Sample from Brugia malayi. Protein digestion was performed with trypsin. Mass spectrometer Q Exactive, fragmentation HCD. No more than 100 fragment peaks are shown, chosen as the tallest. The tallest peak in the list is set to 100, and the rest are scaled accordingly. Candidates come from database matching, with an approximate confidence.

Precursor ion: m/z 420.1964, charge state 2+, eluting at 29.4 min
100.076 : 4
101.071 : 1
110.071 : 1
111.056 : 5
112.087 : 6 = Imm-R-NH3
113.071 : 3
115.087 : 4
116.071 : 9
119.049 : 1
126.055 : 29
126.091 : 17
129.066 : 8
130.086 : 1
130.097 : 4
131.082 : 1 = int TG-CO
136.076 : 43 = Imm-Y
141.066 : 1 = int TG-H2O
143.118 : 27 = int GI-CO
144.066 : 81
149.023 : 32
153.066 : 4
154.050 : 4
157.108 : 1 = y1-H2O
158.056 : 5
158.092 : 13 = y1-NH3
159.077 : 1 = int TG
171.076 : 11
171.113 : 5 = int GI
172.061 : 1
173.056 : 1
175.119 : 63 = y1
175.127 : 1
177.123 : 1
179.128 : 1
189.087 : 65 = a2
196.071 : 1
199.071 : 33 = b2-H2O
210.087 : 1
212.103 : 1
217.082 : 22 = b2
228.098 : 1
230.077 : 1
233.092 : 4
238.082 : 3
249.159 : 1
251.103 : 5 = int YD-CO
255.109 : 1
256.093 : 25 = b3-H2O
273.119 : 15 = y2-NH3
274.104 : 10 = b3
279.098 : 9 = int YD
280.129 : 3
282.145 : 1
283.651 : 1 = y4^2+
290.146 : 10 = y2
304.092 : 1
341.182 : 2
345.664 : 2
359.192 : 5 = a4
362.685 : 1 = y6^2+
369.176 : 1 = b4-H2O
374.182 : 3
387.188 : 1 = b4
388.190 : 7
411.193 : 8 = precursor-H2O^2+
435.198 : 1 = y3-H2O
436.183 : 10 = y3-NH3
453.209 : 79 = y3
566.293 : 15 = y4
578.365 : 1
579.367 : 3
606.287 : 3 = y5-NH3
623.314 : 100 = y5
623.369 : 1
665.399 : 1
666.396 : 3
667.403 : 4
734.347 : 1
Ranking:
1. DTGIYDR [almost certain]
Elemental formula: C35H54N10O14 | Monoisotopic mass: 838.3821 Da | Precursor mass error: -4.6 ppm | Intensity explained: 68% | Bond coverage: 6 of 6 | Stretches of unproven order: none